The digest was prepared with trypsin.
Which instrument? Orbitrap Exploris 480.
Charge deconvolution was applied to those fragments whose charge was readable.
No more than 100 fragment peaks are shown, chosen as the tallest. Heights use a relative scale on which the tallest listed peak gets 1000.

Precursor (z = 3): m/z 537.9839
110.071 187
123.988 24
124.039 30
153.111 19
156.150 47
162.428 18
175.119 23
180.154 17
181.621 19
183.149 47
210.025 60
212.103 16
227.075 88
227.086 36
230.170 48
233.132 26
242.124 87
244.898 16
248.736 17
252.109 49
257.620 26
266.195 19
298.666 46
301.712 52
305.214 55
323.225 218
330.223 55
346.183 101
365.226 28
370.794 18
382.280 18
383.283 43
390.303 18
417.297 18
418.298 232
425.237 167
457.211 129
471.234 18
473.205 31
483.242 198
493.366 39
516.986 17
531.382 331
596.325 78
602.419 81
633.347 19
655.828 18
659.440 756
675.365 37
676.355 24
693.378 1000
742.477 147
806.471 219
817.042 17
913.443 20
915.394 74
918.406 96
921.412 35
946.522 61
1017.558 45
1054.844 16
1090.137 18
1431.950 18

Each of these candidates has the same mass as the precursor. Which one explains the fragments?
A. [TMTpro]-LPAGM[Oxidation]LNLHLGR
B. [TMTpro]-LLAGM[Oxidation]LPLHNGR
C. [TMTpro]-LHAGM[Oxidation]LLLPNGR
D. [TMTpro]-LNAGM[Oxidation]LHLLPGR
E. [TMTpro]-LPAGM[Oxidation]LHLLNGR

It's B: [TMTpro]-LLAGM[Oxidation]LPLHNGR.

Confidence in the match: 0.99
Marked peaks:
693.378 y6
659.440 b4
531.382 b2
418.298 b1
806.471 b5
483.242 y4
110.071 imm(H)
742.477 b5-CH4SO
346.183 y3
242.124 y4++
602.419 b3
596.325 y5
946.522 y9-CH4SO
305.214 intact tag
252.109 int(HN)
298.666 y5++
1017.558 y10-CH4SO
676.355 y6-NH3
175.119 y1
390.303 a1